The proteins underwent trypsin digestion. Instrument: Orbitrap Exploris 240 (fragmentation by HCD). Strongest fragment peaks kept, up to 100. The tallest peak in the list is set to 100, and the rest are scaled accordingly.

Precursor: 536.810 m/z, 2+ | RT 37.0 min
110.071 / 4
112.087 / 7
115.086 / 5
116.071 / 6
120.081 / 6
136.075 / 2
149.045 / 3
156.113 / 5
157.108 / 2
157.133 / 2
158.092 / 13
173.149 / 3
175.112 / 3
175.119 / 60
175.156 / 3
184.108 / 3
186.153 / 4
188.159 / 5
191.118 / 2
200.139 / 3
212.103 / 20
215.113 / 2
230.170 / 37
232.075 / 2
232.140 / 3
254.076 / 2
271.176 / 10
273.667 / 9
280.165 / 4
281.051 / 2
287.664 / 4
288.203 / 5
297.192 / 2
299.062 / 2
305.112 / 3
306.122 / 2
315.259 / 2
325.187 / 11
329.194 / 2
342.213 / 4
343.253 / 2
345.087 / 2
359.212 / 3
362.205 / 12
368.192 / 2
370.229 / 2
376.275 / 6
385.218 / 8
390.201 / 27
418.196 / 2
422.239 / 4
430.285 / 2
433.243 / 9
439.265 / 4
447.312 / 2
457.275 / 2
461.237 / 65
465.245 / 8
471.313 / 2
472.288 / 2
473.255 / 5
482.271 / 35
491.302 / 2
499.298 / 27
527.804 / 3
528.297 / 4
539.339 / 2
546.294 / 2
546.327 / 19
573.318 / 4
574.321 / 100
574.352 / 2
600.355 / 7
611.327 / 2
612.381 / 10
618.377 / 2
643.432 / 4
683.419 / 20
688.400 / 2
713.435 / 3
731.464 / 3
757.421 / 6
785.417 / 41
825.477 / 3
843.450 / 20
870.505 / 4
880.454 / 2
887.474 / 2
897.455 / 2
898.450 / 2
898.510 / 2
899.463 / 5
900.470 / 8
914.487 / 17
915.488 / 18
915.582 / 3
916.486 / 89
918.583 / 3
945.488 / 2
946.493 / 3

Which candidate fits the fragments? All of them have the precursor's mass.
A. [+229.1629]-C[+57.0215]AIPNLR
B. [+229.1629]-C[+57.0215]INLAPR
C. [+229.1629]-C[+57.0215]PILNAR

Candidate A.

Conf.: fairly high, 90%
Assigned peaks:
* 574.321 = b3
* 461.237 = b2
* 175.119 = y1
* 785.417 = b5
* 230.170 = intact tag
* 482.271 = y4-NH3
* 499.298 = y4
* 390.201 = b1
* 683.419 = y6
* 212.103 = int(PN)
* 546.327 = a3
* 158.092 = y1-NH3
* 362.205 = a1
* 325.187 = int(IPN)
* 612.381 = y5
* 271.176 = y2-NH3
* 433.243 = a2
* 385.218 = y3-NH3
* 112.087 = Imm-R-NH3
* 757.421 = a5
* 288.203 = y2
* 342.213 = y6 2+
* 528.297 = precursor-NH3 2+
* 527.804 = precursor-H2O 2+
* 184.108 = int(PN-CO)
* 157.108 = y1-H2O